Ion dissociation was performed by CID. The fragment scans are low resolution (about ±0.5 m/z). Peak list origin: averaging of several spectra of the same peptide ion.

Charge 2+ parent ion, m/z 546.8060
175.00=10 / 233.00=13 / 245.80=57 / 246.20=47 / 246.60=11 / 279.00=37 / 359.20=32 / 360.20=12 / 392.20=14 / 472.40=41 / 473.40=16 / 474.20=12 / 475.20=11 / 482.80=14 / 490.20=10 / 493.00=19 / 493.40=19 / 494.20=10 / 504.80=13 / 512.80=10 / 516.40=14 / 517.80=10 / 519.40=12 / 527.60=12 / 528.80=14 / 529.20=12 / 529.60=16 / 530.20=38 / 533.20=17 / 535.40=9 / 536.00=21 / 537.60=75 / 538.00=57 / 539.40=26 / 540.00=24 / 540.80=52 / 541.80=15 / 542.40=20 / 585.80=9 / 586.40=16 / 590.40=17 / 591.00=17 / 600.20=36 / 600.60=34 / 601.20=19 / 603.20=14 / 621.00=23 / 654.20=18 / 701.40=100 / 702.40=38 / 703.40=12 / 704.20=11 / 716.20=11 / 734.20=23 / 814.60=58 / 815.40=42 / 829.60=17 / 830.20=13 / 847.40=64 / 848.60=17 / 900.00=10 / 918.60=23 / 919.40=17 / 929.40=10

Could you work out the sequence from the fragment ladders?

Charge 2+ and m/z 546.8060 put the neutral mass of the precursor at 1091.597 Da.

y ladder, starting at 19.018 for water plus a proton, read from the C-terminus:
y1 175.00: +155.98 = R
y2 246.20: +71.20 = A
y3 359.20: +113.00 = L/I
y4 472.40: +113.20 = L/I
y5 600.20: +127.80 = K/Q
y6 701.40: +101.20 = T
y7 814.60: +113.20 = L/I
y8 929.40: +114.80 = D
Going from the last y ion to the whole peptide (MH+): 163.20 = Y

b series (read from the N-terminus; start 1.007, a proton):
b2 279.00: +277.99 = a gap, perhaps D + Y, or F + M, or M + M(+15.99)
b3 392.20: +113.20 = L/I
b4 493.00: +100.80 = T
b6 734.20: +241.20 = a gap, perhaps K/Q + L/I
b7 847.40: +113.20 = L/I
b8 918.60: +71.20 = A
From the last b ion to the whole peptide (MH+ - H2O): 155.99 = R

The peptide that matches is YDITQLLAR, with a calculated mass of 1091.598 Da. Caveat: nothing in these steps tells L from I or K from Q.

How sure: high
Ions assigned: y1 at 175.00; y2 at 246.20; b2 at 279.00; y3 at 359.20; b3 at 392.20; y4 at 472.40; y4 13C at 473.40; b4 at 493.00; p-H2O++ at 537.60; y5 at 600.20; b5-H2O at 603.20; y6 at 701.40; y6 13C at 702.40; b6 at 734.20; y7 at 814.60; b7 at 847.40; b7 13C at 848.60; b8 at 918.60; b8 13C at 919.40; y8 at 929.40